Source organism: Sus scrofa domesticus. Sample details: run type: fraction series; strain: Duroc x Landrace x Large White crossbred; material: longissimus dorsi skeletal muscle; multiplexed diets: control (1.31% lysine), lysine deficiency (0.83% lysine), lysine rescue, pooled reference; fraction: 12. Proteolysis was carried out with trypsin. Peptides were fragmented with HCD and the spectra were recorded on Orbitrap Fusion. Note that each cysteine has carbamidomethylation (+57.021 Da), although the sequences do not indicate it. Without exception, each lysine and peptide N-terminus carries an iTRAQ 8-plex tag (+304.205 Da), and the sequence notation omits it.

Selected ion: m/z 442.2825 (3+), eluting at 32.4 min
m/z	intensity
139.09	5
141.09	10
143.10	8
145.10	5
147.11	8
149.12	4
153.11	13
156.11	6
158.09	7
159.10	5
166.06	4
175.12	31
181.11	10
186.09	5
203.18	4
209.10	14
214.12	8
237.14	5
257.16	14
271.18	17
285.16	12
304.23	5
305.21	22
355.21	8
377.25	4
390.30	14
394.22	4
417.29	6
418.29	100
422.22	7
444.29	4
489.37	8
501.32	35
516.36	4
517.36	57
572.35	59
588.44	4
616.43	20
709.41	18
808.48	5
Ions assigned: 175.12 y(1), 444.29 y(4), 501.32 y(5), 572.35 y(6), 709.41 y(7), 355.21 y(7)^2, 808.48 y(8), 517.36 b(2), 616.43 b(3), 377.25 b(4)^2, 158.09 y(1)-NH3, 271.18 y(2)-NH3, 489.37 a(2), 588.44 a(3), 181.11 internal-HA-CO, 186.09 internal-AGG, 209.10 internal-HA, 214.12 internal-GGV, 237.14 internal-VH, 285.16 internal-AGGV
Best candidate: IVVHAGGVIR
Confidence in the match: confident, 99%
Alternative assignments: none close
Theoretical neutral mass: 1323.8294 Da | Mass error: -2.8 ppm | Matched intensity: 57% | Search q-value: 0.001 | Measured neutral mass: 1323.826 Da | Order not fixed by the main ion series: I1-V2, G7-I9